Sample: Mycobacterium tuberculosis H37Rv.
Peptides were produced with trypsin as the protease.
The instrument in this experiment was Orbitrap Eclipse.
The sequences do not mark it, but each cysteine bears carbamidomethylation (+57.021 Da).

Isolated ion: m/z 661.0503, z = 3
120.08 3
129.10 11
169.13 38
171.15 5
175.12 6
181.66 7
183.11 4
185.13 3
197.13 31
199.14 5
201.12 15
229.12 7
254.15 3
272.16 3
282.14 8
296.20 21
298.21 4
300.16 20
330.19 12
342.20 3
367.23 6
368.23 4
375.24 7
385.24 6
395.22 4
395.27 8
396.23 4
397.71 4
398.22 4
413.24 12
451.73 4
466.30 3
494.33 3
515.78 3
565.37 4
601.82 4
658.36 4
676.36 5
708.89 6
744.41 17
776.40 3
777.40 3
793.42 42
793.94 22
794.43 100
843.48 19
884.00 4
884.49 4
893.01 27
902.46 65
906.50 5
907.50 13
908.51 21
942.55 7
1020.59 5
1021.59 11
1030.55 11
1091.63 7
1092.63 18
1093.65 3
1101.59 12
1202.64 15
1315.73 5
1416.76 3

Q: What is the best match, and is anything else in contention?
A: PVVVVATLTAKPESVDTVR (confidence 0.99)

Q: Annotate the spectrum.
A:
169.13: a2+
171.15: int. VV-CO
175.12: y1+
183.11: int. TV-H2O
197.13: b2+
199.14: int. VV
201.12: int. TV
254.15: int. VAT-H2O
272.16: int. VAT
296.20: b3+
298.21: int. VVV
375.24: y3+
385.24: int. VATL
395.27: b4+
451.73: y8++
494.33: b5+
515.78: y9++
565.37: b6+
601.82: y11++
658.36: y12++
676.36: y6+
708.89: y13++
744.41: y14++
793.94: y15++
843.48: y16++
884.00: y17-H2O++
884.49: y17-NH3++
893.01: y17++
902.46: y8+
942.55: y18++
1030.55: y9+
1101.59: y10+
1202.64: y11+
1315.73: y12+
1416.76: y13+
Likely co-fragmented peptide: EVALLPFTSSVR, 2+, precursor 659.87. Ions: b2+ 229.12, b3+ 300.16, b4+ 413.24, y7+ 793.42, y8+ 906.50